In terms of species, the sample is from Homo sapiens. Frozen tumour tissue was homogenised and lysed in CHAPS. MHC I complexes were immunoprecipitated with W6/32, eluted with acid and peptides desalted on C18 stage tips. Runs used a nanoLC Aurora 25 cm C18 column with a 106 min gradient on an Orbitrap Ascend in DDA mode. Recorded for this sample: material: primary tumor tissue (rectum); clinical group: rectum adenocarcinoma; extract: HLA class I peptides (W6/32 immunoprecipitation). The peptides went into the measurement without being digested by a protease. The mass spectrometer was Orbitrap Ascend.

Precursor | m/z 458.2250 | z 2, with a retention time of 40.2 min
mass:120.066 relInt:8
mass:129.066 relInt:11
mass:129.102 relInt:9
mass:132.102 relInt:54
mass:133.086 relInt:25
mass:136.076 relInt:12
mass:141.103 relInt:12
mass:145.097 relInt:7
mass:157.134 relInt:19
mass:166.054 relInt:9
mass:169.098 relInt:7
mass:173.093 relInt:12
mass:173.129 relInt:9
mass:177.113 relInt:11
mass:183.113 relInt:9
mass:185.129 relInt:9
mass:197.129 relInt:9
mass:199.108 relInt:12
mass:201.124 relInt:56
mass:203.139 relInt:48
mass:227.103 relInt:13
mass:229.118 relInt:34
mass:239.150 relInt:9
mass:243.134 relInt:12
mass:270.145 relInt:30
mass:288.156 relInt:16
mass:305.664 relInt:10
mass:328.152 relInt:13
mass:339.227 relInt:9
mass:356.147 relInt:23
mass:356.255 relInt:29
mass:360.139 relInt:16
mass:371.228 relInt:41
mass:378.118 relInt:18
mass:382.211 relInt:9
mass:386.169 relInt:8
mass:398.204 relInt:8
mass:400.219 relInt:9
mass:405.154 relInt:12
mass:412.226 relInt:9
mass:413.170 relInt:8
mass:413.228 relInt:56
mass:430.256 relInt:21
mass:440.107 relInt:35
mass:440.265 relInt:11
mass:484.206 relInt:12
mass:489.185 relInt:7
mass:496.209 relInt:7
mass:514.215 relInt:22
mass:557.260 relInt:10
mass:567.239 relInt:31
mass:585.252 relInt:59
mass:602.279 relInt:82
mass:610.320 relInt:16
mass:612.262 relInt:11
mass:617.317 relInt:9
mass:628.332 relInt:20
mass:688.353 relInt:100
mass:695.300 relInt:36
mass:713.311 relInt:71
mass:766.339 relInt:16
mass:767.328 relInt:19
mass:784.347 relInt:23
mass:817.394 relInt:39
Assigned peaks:
ion	m/z
y1	132.102
y2	203.139
b2	199.108
b3	328.152
b5	514.215
b6	585.252
b7	713.311
b8	784.347
y2-H2O	185.129
b5-H2O	496.209
b6-H2O	567.239
b7-H2O	695.300
b8-H2O	766.339
b8-NH3	767.328
a6	557.260
internal PEE	356.147
internal EGAQ	386.169
internal PEEG	413.170
internal PEEGA	484.206
internal PEEGAQ	612.262
Top candidate: TPEEGAQAL (98%)
Chemical formula: C38H62N10O16 | Precursor mass error: +1.0 ppm | Explained intensity: 35% | Bonds covered: 6 of 8